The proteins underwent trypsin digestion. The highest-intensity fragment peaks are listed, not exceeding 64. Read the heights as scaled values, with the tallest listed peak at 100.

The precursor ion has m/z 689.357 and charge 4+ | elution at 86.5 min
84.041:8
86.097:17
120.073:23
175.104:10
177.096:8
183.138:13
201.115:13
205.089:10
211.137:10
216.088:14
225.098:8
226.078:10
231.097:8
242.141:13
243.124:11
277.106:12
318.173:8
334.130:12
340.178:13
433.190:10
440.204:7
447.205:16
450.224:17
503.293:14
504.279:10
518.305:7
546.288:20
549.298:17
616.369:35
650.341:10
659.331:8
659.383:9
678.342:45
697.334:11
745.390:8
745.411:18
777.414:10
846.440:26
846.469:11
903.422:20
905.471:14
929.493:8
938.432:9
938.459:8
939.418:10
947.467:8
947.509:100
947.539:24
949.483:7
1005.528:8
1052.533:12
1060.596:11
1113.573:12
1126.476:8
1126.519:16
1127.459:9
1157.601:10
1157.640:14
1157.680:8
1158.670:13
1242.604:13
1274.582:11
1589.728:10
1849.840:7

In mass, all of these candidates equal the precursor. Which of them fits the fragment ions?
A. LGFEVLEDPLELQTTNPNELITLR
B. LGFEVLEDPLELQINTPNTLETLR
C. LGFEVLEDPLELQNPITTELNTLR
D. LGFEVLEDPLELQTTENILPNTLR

Choice C, LGFEVLEDPLELQNPITTELNTLR. Matching the b and y ions to the spectrum gives 6 for A, 8 for B, 13 for C and 7 for D.

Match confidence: 99%
Interpreted peaks:
E-H2O immonium 84.041
L/I immonium 86.097
b3 318.173
int PLE 340.178
b4 447.205
y4 503.293
b5 546.288
y5 616.369
b6 659.383
y6 745.411
y7 846.469
b8 903.422
y8-H2O 929.493
y8 947.509
y9 1060.596
b10 1113.573
y10 1157.640
b11 1242.604